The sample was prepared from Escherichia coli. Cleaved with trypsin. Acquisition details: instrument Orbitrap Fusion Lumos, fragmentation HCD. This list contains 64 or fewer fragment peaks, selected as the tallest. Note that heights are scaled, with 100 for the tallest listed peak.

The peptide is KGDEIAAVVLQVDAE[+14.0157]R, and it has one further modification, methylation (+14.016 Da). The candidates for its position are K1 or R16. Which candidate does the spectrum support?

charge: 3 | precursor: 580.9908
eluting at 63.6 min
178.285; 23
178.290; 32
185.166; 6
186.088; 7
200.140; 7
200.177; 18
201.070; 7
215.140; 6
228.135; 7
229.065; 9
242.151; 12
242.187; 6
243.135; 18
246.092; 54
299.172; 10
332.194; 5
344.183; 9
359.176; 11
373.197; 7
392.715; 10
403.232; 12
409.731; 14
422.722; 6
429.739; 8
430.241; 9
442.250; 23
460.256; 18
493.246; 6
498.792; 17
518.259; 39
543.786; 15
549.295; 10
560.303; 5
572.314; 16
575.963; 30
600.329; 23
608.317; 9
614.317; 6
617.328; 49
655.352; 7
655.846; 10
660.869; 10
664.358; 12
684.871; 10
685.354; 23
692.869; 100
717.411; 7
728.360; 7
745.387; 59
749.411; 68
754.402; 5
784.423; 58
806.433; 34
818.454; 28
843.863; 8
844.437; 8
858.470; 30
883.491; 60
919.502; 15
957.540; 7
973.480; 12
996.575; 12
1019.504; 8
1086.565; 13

The modified residue is R16: KGDEIAAVVLQVDAE[+14.0157]R[+14.0157]. Ion evidence (y6 at 745.387, b8 at 784.423 and b9 at 883.491) fits R16, not K1.

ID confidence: 0.85
Matched peaks:
332.194: y2
403.232: y3
518.259: y4
617.328: y5
745.387: y6
373.197: y6++
858.470: y7
429.739: y7++
957.540: y8
614.317: b6
685.354: b7
784.423: b8
392.715: b8++
883.491: b9
442.250: b9++
996.575: b10
498.792: b10++
728.360: y6-NH3
660.869: b13-H2O++
242.151: int AAV